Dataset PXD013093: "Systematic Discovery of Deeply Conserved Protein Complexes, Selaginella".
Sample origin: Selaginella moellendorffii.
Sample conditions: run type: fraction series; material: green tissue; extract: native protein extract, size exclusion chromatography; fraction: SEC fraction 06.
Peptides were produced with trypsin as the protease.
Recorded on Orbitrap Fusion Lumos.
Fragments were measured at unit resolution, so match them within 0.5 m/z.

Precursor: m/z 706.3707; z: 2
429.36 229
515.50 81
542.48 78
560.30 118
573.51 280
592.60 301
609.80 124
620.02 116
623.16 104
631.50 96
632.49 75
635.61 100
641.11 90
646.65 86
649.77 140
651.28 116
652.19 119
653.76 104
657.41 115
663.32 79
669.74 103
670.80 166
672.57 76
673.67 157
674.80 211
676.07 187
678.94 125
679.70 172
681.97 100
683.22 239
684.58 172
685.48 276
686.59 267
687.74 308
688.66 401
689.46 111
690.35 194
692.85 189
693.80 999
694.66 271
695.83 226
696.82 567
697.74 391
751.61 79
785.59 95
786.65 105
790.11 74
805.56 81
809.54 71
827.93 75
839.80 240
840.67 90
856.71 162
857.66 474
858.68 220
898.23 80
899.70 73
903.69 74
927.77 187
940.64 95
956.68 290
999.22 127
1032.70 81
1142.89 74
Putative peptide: IDNLVFHPTEAR - very likely
PTMs: none | Mass error: +0.9 ppm | Intensity explained: 20% | Bond coverage: 4 of 11
Fragment matches:
ion	m/z
y7	857.66
y10++	592.60
y8	956.68
y5	573.51
b6-NH3	685.48
y7++	429.36
y7 isotope	858.68
b6-H2O	684.58